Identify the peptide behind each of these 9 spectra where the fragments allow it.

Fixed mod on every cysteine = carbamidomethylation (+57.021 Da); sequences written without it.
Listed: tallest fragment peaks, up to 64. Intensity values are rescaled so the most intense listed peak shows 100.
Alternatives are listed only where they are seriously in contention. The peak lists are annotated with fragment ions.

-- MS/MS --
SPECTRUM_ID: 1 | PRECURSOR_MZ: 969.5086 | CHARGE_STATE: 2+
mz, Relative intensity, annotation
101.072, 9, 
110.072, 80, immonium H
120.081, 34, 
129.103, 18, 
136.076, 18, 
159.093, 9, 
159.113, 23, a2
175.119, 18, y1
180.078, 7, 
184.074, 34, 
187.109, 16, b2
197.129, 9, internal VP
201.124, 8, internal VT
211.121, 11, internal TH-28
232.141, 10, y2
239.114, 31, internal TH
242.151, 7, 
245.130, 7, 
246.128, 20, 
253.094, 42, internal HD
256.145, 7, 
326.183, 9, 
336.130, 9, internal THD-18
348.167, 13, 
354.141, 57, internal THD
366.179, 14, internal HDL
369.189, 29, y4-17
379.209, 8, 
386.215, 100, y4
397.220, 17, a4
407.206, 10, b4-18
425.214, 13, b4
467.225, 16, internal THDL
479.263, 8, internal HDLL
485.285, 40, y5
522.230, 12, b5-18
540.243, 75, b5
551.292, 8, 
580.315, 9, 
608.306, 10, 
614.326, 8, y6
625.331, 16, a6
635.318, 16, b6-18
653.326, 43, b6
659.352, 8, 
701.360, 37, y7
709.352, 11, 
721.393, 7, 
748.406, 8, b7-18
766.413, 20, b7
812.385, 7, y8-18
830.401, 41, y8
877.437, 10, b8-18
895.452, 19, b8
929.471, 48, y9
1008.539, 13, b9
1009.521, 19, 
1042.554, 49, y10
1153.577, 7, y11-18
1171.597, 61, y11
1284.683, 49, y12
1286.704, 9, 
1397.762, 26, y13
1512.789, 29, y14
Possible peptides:
- SVTHDLLELVESEVPGGR via the M+1 peak - 0.99
Modified residues: none | Bond coverage: 14 of 17 | Taxon: Neurospora crassa | Neutral mass: 1937.003 Da (M+1 peak)

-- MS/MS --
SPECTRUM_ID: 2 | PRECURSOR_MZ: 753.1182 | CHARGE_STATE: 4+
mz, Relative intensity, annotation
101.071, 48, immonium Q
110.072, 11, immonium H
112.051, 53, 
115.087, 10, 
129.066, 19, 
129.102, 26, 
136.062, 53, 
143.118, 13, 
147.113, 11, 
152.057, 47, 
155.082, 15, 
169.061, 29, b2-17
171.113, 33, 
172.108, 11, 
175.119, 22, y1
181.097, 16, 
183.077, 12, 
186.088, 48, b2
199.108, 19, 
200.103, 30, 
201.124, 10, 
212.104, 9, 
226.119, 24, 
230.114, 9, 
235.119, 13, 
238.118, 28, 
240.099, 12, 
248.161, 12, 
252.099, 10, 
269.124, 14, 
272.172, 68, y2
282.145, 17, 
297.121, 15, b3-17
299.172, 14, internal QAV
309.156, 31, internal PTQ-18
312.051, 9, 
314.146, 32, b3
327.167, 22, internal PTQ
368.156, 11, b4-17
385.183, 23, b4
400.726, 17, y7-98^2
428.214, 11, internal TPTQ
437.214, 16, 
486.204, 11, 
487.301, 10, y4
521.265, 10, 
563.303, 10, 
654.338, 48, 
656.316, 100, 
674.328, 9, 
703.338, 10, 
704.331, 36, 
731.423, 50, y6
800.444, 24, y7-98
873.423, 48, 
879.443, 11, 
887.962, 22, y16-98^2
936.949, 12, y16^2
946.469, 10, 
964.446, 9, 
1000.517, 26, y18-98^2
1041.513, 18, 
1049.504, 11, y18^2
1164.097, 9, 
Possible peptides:
- GQQAVTPTQPQPHVGNNNNKS[Phospho]PFSKPR via the M+1 peak - 0.90
Modified residues: phosphorylation on S21 | Bond coverage: 9 of 26 | Taxon: Neurospora crassa | Neutral mass: 3008.444 Da (M+1 peak)

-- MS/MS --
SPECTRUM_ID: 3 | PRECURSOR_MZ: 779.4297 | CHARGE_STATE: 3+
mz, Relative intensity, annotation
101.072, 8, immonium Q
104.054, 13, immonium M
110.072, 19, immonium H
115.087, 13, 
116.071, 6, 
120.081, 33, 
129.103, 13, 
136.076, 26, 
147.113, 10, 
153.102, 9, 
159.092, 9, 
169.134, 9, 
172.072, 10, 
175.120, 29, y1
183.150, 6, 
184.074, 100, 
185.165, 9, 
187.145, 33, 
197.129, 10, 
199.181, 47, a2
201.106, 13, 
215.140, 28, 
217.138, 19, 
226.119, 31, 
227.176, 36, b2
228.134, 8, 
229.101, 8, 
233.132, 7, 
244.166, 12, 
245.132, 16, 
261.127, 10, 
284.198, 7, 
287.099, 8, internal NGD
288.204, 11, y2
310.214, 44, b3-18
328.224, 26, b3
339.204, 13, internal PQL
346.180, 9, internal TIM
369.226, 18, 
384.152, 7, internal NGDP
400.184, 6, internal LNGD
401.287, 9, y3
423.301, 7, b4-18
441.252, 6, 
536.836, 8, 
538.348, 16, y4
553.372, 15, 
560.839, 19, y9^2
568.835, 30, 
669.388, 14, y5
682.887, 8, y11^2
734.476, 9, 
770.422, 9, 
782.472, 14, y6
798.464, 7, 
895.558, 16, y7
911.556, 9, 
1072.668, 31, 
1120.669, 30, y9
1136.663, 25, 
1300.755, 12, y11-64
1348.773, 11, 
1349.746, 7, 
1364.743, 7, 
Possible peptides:
- ILTIMLNGDPM[Oxidation]PQLLMHIIR via the M+1 peak - 0.90
- ILTIM[Oxidation]LNGDPMPQLLMHIIR via the M+1 peak - 0.05
The fragments leave the site open.
Modified residues: oxidation on M11 | Bond coverage: 11 of 19 | Taxon: Neurospora crassa | Neutral mass: 2335.267 Da (M+1 peak)

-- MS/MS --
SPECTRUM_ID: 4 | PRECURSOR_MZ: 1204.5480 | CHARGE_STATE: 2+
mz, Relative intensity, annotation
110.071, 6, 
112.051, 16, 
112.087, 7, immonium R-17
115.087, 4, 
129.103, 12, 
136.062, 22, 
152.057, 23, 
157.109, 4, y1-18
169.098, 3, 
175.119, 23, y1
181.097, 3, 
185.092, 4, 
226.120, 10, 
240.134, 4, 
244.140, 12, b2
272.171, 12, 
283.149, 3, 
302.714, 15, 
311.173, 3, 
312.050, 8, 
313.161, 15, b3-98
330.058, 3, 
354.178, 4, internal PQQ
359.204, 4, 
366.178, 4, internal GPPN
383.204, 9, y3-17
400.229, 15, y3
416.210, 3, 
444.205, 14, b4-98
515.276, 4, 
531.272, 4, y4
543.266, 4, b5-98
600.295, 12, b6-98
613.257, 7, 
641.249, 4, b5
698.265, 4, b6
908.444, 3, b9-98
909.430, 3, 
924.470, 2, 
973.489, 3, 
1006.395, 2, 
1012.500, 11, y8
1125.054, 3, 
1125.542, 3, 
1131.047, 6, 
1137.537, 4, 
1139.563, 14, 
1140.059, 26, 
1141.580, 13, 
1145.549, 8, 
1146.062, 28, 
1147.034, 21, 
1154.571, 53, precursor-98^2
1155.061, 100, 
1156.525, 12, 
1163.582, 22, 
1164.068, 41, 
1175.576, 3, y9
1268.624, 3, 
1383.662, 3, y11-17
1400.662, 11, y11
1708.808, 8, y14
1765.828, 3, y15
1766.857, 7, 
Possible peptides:
- RSS[Phospho]MVGPPNPQYPQQQMPQR via the M+2 peak - 0.90
- RS[Phospho]SMVGPPNPQYPQQQMPQR via the M+2 peak - 0.10
The fragments leave the site open.
Modified residues: phosphorylation on S3 | Bond coverage: 9 of 19 | Taxon: Neurospora crassa | Neutral mass: 2407.081 Da (M+2 peak)

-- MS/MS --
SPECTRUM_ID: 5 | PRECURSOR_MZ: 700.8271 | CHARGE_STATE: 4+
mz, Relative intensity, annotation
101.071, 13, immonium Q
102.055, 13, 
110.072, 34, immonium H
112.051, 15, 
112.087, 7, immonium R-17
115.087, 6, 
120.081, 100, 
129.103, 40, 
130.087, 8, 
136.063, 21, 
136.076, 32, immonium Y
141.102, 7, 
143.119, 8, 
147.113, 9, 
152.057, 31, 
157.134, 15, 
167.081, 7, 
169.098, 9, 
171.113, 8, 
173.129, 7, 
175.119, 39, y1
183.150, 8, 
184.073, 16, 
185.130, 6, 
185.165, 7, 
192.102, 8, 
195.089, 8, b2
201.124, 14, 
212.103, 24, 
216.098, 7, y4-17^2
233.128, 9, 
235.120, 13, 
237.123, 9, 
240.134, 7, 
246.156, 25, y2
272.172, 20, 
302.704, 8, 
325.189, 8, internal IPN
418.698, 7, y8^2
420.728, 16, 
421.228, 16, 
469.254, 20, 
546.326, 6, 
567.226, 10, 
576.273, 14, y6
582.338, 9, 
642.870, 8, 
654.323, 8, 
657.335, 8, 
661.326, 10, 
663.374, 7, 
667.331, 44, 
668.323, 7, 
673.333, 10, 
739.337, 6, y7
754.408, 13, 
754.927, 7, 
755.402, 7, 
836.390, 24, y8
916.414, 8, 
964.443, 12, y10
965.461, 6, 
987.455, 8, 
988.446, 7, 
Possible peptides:
- GHSKSMSTSS[Phospho]IPNISQLGAPYGASDAR via the M+1 peak - 0.15
- GHSKSMSTSSIPNIS[Phospho]QLGAPYGASDAR via the M+1 peak - 0.15
- GHS[Phospho]KSMSTSSIPNISQLGAPYGASDAR via the M+1 peak - 0.15
- GHSKS[Phospho]MSTSSIPNISQLGAPYGASDAR via the M+1 peak - 0.15
The fragments leave the site open.
Neutral mass: 2799.279 Da (M+1 peak)

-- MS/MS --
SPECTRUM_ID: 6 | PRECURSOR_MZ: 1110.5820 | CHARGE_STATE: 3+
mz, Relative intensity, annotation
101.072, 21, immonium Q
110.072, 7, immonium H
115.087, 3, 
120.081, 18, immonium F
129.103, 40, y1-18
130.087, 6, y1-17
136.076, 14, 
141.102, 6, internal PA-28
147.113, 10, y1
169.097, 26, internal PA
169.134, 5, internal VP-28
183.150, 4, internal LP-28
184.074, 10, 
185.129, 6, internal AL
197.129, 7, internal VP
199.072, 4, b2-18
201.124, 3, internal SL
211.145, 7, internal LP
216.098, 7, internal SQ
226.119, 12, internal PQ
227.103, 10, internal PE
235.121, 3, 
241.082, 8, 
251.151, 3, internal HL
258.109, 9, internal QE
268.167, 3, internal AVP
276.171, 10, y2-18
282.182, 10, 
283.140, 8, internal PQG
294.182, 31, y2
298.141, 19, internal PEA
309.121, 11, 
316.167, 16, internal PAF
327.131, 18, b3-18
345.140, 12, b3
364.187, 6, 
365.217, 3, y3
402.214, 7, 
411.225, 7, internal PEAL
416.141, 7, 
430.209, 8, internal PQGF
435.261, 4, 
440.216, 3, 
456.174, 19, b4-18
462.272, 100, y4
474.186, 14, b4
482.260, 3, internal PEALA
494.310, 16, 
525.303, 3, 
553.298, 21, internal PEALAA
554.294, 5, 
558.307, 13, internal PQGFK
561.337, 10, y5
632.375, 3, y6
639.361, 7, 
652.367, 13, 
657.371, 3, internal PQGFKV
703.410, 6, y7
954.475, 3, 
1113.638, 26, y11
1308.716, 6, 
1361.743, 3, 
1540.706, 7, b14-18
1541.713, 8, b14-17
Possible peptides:
- ESQEIGSEFHLTSLPQGFKVPEALAAVPAFK via the M+2 peak - 0.85
Modified residues: none | Bond coverage: 10 of 30 | Taxon: Neurospora crassa | Neutral mass: 3328.724 Da (M+2 peak)

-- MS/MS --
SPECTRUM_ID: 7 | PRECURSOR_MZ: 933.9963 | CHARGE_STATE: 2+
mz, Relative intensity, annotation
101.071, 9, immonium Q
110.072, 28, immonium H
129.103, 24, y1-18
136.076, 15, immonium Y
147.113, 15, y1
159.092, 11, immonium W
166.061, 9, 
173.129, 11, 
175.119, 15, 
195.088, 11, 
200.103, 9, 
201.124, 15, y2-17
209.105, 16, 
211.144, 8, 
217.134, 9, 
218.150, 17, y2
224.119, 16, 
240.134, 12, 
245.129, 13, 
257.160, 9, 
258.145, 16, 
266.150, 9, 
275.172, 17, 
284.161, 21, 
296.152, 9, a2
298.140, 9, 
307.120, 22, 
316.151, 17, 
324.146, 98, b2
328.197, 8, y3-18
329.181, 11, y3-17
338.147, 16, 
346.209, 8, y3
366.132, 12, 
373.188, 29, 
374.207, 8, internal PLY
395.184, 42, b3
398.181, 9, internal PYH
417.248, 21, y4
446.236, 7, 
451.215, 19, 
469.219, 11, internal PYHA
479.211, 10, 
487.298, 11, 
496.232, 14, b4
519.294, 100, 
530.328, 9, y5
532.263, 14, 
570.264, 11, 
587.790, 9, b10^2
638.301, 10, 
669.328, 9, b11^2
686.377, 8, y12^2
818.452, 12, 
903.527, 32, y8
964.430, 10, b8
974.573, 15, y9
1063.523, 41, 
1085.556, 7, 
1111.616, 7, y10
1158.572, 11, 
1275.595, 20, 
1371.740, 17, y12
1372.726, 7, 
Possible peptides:
- WHATPYHAPLYLAQAK - 0.90
Modified residues: none | Bond coverage: 12 of 15 | Taxon: Neurospora crassa | Neutral mass: 1865.978 Da

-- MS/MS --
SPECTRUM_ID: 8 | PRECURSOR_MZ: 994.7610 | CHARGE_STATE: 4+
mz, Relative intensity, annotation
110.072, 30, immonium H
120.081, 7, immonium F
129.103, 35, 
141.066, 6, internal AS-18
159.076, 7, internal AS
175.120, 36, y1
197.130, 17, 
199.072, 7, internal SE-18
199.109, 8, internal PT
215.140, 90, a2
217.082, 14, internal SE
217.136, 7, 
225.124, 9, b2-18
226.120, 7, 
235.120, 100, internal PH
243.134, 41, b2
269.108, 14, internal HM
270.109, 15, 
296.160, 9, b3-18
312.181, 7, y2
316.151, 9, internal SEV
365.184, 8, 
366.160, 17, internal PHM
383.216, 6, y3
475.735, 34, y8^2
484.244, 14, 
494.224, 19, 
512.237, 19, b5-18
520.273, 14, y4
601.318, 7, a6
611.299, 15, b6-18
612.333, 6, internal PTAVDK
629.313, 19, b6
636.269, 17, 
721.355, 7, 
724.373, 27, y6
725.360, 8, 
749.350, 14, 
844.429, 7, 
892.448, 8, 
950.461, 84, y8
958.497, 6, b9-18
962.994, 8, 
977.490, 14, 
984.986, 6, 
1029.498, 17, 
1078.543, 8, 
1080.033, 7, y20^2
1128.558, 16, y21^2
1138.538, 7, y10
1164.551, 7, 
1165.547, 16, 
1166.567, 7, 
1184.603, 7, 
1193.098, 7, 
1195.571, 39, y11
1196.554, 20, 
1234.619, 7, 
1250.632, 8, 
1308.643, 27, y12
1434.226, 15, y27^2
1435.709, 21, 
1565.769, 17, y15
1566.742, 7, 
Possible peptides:
- ELASEVLPHMPTAVDKPTLEHIGTVIGSTPEGFHAHR via the M+2 peak - 0.90
Modified residues: none | Bond coverage: 15 of 36 | Taxon: Neurospora crassa | Neutral mass: 3975.015 Da (M+2 peak)

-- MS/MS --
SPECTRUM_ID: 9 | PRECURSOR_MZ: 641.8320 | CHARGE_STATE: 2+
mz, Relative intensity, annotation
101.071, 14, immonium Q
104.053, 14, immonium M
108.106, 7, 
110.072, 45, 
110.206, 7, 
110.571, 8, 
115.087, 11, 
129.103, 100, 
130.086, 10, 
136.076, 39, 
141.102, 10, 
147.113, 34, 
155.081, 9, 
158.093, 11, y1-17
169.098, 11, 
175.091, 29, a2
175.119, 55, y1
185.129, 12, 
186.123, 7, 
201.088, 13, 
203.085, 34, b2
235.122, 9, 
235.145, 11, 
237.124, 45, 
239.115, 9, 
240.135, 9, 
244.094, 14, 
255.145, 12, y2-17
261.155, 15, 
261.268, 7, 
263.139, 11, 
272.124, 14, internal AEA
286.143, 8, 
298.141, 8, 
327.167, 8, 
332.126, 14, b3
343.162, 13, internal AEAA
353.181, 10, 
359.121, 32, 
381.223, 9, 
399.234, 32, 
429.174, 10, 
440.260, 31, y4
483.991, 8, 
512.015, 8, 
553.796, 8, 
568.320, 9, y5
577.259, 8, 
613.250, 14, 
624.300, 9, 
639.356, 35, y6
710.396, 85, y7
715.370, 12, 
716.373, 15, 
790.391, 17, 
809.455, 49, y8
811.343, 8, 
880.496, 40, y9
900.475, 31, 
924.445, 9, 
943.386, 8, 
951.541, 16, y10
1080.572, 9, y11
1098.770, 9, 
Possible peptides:
- MAEAAVAAQPAPR - 0.99
Modified residues: none | Bond coverage: 9 of 12 | Taxon: Neurospora crassa | Neutral mass: 1281.649 Da

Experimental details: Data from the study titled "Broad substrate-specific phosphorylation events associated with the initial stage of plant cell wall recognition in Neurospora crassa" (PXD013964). This one is from Neurospora crassa. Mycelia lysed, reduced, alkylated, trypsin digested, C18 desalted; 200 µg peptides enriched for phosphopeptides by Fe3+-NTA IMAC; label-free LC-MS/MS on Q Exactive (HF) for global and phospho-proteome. Cleavage enzyme: trypsin.